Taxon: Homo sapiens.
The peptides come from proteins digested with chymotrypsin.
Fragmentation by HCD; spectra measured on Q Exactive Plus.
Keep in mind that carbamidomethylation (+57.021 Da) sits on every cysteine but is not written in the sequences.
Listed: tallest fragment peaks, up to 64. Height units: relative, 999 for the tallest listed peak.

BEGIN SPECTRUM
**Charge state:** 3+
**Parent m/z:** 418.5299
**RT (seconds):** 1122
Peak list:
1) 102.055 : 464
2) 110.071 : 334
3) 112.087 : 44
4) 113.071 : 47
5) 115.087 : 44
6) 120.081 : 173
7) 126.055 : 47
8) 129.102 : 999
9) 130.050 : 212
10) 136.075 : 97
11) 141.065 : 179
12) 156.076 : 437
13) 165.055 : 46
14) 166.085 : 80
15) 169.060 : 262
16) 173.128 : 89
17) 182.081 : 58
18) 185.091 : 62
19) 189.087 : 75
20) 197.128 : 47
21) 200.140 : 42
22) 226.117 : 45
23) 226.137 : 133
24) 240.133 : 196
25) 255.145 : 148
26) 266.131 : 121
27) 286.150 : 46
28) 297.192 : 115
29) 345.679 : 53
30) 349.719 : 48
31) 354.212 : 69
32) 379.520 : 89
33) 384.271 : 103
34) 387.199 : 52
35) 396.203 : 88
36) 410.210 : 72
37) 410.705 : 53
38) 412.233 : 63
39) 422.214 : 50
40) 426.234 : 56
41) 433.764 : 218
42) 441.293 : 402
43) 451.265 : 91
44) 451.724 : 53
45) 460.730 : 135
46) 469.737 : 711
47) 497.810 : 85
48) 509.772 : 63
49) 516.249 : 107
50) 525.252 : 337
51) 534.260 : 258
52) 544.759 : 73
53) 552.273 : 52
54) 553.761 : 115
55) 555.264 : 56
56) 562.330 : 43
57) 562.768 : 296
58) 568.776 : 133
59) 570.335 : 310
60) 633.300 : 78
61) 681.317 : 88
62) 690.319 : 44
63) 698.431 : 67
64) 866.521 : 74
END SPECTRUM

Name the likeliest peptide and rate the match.
- EGETREERTF | 99%

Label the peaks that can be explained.
166.085 [y1+], 552.273 [y4+], 681.317 [y5+], 469.737 [y7++], 534.260 [y8++], 562.768 [y9++], 410.210 [y6-H2O++], 410.705 [y6-NH3++], 460.730 [y7-H2O++], 525.252 [y8-H2O++], 553.761 [y9-H2O++], 169.060 [b2-H2O+], 102.055 [a1+], 387.199 [int ETR], 112.087 [imm. R-NH3], 120.081 [imm. F]